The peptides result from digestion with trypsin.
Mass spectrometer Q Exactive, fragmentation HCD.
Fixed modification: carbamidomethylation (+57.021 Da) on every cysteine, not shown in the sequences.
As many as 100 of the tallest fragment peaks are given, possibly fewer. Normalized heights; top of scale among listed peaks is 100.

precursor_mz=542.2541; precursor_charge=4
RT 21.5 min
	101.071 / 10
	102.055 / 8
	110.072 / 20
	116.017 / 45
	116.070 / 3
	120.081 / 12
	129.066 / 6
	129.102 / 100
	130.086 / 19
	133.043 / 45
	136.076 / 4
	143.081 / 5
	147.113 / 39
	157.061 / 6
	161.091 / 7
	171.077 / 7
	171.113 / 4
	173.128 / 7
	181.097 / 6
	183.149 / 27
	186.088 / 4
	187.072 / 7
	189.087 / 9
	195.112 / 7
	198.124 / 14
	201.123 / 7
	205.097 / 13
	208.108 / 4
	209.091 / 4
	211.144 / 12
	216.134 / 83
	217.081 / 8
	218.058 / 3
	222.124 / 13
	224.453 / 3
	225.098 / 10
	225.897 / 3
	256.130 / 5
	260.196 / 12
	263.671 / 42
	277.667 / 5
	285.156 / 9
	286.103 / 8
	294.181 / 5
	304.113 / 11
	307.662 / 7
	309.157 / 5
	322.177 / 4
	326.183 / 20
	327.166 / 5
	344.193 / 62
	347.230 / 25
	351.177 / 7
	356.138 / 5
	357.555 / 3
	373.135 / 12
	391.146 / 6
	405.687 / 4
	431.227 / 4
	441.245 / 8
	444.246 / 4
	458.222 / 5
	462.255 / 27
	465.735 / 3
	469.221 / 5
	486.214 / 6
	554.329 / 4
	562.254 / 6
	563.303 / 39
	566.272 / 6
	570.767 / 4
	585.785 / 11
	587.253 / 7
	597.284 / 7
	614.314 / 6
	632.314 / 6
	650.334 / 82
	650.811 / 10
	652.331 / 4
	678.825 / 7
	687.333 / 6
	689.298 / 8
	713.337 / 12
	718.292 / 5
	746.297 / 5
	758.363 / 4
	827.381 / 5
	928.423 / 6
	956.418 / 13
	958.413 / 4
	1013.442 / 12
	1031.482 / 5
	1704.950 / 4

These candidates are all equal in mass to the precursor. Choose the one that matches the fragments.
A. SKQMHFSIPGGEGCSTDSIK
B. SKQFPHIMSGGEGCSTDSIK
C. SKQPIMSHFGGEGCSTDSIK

C

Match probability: 99%
Annotation: imm. Q 101.071 | imm. E 102.055 | imm. H 110.072 | imm. F 120.081 | y1-H2O 129.102 | y1-NH3 130.086 | imm. C(cam) 133.043 | y1 147.113 | internal ST-CO 161.091 | internal ST-H2O 171.077 | internal SI-CO 173.128 | internal PI-CO 183.149 | internal GE 187.072 | internal ST 189.087 | b2-H2O 198.124 | internal SI 201.123 | internal FG 205.097 | internal PI 211.144 | b2 216.134 | internal TD 217.081 | internal GC 218.058 | internal SH 225.098 | y2 260.196 | b5++ 277.667 | internal STD-H2O 286.103 | internal STD 304.113 | b3-H2O 326.183 | b3-NH3 327.166 | b3 344.193 | y3 347.230 | internal MSH 356.138 | internal STDS 391.146 | y7++ 405.687 | b4 441.245 | y4-H2O 444.246 | y4 462.255 | internal IMSH 469.221 | b5 554.329 | y5 563.303 | internal PIMSH 566.272 | b11++ 585.785 | y6 650.334 | b13++ 678.825